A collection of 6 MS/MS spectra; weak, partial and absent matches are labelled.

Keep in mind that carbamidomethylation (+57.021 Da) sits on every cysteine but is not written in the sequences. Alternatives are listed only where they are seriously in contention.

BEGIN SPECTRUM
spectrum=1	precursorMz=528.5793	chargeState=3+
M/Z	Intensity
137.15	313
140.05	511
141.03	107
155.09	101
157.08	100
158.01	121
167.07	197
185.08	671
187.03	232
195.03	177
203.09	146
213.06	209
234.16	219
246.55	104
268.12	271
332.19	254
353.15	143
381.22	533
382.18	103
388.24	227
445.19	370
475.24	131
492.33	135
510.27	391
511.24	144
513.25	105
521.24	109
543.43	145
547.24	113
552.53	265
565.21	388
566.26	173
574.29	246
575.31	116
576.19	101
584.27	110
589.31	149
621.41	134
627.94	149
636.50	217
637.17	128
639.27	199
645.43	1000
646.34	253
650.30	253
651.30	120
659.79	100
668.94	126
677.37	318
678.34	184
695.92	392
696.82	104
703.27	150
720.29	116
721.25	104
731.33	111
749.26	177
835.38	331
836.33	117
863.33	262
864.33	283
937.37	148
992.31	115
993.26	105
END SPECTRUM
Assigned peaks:
m/z 185.08: y1
m/z 332.19: y2
m/z 445.19: y3
m/z 574.29: y4
m/z 703.27: y5
m/z 584.27: y9++
m/z 677.37: y11++
m/z 213.06: b2-H2O
m/z 565.21: b5-H2O
m/z 203.09: a2
m/z 167.07: y1-H2O or y2++
m/z 566.26: b5-H2O isotope
m/z 575.31: y4 isotope
Best hit: ETGER[Label:13C(6)15N(4)]PSNEEIM[Oxidation]R[Label:13C(6)15N(4)] - almost certain

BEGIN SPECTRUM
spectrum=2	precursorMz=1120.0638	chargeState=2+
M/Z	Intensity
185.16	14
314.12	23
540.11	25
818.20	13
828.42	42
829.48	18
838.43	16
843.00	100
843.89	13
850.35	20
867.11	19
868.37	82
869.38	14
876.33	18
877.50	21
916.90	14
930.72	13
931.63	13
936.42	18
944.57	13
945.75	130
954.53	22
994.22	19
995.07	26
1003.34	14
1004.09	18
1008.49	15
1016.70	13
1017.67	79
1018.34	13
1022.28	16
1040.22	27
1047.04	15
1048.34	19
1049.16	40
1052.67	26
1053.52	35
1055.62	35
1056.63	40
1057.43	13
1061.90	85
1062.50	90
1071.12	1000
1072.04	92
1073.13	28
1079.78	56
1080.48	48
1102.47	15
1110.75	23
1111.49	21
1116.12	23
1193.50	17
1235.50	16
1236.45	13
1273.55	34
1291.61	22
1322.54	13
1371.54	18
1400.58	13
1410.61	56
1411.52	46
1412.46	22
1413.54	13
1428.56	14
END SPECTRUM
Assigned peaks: nothing assigned
Best hit: unidentified

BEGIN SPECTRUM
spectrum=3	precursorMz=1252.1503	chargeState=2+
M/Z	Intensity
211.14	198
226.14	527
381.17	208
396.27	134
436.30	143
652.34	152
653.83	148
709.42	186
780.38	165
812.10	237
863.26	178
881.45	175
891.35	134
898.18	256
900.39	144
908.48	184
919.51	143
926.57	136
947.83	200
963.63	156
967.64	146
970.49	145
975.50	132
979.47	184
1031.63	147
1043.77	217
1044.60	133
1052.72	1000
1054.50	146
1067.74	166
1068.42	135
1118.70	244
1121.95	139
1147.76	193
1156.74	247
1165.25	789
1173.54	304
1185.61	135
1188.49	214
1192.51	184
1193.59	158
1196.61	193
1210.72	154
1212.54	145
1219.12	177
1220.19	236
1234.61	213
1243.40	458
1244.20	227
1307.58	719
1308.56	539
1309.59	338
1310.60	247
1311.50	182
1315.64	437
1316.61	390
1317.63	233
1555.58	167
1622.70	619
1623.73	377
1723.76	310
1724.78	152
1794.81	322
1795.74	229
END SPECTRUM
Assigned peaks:
m/z 396.27: y3
m/z 652.34: y5
m/z 908.48: y7
m/z 1173.54: y9
m/z 1310.60: y10
m/z 1622.70: y13
m/z 812.10: y13++
m/z 1723.76: y14
m/z 1794.81: y15
m/z 1052.72: y18++
m/z 1165.25: y20++
m/z 709.42: b7
m/z 881.45: b9
m/z 926.57: b17++
m/z 1054.50: b19++
m/z 1118.70: b20++
m/z 891.35: y7-NH3
m/z 780.38: y6 or b8
m/z 1243.40: prec-H2O++
m/z 1311.50: y10 isotope
m/z 1623.73: y13 isotope
m/z 1724.78: y14 isotope
m/z 1795.74: y15 isotope
Best hit: SSPQPLVATPSQHHQQQQQQIK[Label:13C(6)15N(2)] - almost certain

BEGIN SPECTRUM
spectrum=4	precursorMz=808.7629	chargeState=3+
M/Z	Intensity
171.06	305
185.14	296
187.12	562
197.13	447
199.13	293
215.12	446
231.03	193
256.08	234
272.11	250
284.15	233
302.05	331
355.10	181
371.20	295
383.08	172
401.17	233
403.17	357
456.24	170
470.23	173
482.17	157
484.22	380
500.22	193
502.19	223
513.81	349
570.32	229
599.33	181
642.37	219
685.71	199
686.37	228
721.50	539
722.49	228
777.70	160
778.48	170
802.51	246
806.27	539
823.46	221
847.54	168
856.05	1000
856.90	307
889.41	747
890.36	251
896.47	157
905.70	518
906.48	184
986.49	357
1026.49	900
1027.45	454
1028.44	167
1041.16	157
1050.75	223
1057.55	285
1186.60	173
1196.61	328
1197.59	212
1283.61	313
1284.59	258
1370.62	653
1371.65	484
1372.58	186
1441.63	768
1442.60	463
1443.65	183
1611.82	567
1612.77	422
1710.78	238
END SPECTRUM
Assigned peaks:
m/z 185.14: y1
m/z 284.15: y2
m/z 199.13: y3++
m/z 484.22: y4
m/z 802.51: y7
m/z 889.41: y8
m/z 1026.49: y9
m/z 513.81: y9++
m/z 570.32: y10++
m/z 1196.61: y11
m/z 1283.61: y12
m/z 642.37: y12++
m/z 1370.62: y13
m/z 685.71: y13++
m/z 1441.63: y14
m/z 721.50: y14++
m/z 777.70: y15++
m/z 1611.82: y16
m/z 806.27: y16++
m/z 1710.78: y17
m/z 856.05: y17++
m/z 905.70: y18++
m/z 1041.16: y21++
m/z 215.12: b2
m/z 401.17: b4
m/z 896.47: y18-H2O++
m/z 197.13: b2-H2O
m/z 383.08: b4-H2O
m/z 187.12: a2
m/z 890.36: y8 isotope
m/z 1027.45: y9 isotope
m/z 1197.59: y11 isotope
m/z 1284.59: y12 isotope
m/z 1371.65: y13 isotope
m/z 1442.60: y14 isotope
m/z 1612.77: y16 isotope
Best hit: ITEGDVVVGIASSGLHSNGFSLVR[Label:13C(6)15N(4)] - almost certain

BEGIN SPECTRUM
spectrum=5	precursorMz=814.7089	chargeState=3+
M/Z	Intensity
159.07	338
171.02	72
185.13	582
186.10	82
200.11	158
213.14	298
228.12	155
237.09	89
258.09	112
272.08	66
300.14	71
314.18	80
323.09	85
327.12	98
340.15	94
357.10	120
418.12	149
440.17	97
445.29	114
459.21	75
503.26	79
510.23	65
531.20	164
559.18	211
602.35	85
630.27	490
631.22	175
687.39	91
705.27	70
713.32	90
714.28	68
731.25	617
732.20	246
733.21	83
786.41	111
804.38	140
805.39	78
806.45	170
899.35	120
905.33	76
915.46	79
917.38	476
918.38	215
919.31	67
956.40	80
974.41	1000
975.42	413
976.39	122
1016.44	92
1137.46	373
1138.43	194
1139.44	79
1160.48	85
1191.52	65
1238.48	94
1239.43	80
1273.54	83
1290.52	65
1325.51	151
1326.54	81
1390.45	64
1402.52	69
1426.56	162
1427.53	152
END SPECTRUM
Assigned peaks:
m/z 185.13: y1
m/z 314.18: y2
m/z 445.29: y3
m/z 559.18: y4
m/z 630.27: y5
m/z 731.25: y6
m/z 974.41: y8
m/z 1137.46: y9
m/z 1238.48: y10
m/z 1325.51: y11
m/z 1426.56: y12
m/z 213.14: b2
m/z 300.14: b3
m/z 804.38: b7
m/z 1016.44: b9
m/z 713.32: y6-H2O
m/z 956.40: y8-H2O
m/z 272.08: a3
m/z 899.35: b8-H2O or y7-H2O
m/z 917.38: y7 or b8
m/z 159.07: immonium W
m/z 631.22: y5 isotope
m/z 732.20: y6 isotope
m/z 805.39: b7 isotope
m/z 975.42: y8 isotope
m/z 1138.43: y9 isotope
m/z 1239.43: y10 isotope
m/z 1326.54: y11 isotope
m/z 1427.53: y12 isotope
Best hit: LVSSPCCIVTSTYGWTANMER[Label:13C(6)15N(4)] - almost certain

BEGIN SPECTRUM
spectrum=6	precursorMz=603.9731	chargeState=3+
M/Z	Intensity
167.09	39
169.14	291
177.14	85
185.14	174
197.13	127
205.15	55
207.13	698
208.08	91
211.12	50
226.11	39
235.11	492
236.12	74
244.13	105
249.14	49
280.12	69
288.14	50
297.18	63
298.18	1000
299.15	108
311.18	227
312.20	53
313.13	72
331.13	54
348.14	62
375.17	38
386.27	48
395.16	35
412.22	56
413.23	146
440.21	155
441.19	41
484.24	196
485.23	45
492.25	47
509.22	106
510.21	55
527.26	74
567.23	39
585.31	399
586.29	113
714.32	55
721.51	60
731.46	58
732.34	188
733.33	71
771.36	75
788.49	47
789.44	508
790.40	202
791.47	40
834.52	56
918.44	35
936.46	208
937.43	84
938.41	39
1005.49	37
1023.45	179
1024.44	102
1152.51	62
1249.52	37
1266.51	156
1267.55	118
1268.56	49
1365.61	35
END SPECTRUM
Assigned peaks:
m/z 185.14: y1
m/z 298.18: y2
m/z 413.23: y3
m/z 484.24: y4
m/z 585.31: y5
m/z 732.34: y6
m/z 789.44: y7
m/z 936.46: y8
m/z 1023.45: y9
m/z 1152.51: y10
m/z 1266.51: y11
m/z 1365.61: y12
m/z 788.49: y14++
m/z 235.11: b2
m/z 348.14: b3
m/z 167.09: y1-H2O
m/z 280.12: y2-H2O
m/z 567.23: y5-H2O
m/z 714.32: y6-H2O
m/z 771.36: y7-H2O
m/z 918.44: y8-H2O
m/z 1005.49: y9-H2O
m/z 1249.52: y11-NH3
m/z 207.13: a2
m/z 485.23: y4 isotope
m/z 586.29: y5 isotope
m/z 733.33: y6 isotope
m/z 790.40: y7 isotope
m/z 937.43: y8 isotope
m/z 1024.44: y9 isotope
m/z 1267.55: y11 isotope
Best hit: AYLPVNESFGFTADLR[Label:13C(6)15N(4)] - almost certain

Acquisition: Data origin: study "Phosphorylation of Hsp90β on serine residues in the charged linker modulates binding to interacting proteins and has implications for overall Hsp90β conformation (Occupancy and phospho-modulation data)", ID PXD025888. This sample is of Homo sapiens origin. Analysis was carried out on Orbitrap Fusion. Fragment m/z values are accurate only to about 0.5.